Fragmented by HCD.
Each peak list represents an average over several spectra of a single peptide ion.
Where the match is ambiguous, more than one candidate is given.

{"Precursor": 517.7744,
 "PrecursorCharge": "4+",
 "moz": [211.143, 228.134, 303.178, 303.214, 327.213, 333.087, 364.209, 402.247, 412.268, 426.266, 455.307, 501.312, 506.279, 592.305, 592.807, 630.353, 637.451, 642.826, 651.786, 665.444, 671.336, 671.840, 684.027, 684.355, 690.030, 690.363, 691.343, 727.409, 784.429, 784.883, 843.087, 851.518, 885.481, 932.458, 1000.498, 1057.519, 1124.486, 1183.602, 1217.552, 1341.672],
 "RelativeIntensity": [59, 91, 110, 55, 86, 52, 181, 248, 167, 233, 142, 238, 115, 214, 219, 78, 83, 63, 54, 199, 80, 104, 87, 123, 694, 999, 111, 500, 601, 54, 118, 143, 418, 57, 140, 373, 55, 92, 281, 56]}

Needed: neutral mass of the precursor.
Mass (neutral) 2067.068 Da, computed as (m/z − 1.00728) × 4.

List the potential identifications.
LGRKPLWC[Carbamidomethyl]GDTGPEVVQR
Confidence in the match: almost certain, 99%

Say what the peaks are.
211.143 -> int(PL) | 228.134 -> int(VQ) | 303.178 -> y2 | 327.213 -> b3 | 333.087 -> int(C[Carbamidomethyl]GD) | 364.209 -> y6(2+) | 402.247 -> y3 | 426.266 -> b7(2+) | 455.307 -> b4 | 501.312 -> y4 | 506.279 -> b8(2+) | 592.305 -> b10(2+) | 592.807 -> b10(2+) isotope | 630.353 -> y5 | 637.451 -> a6 | 642.826 -> b11(2+) | 665.444 -> b6 | 671.336 -> b12(2+) | 671.840 -> b12(2+) isotope | 690.030 -> p(3+) | 690.363 -> p(3+) isotope | 727.409 -> y6 | 784.429 -> y7 | 851.518 -> b7 | 885.481 -> y8 | 1000.498 -> y9 | 1057.519 -> y10 | 1183.602 -> b10 | 1217.552 -> y11 | 1341.672 -> b12

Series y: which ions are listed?
y2, y3, y4, y5, y6, y7, y8, y9, y10 and y11.

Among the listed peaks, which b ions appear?
b3, b4, b6, b7, b8, b10, b11 and b12.

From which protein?
GTP cyclohydrolase 1 type 2 homolog (ybgI, P0AFP6), residues 150 to 167.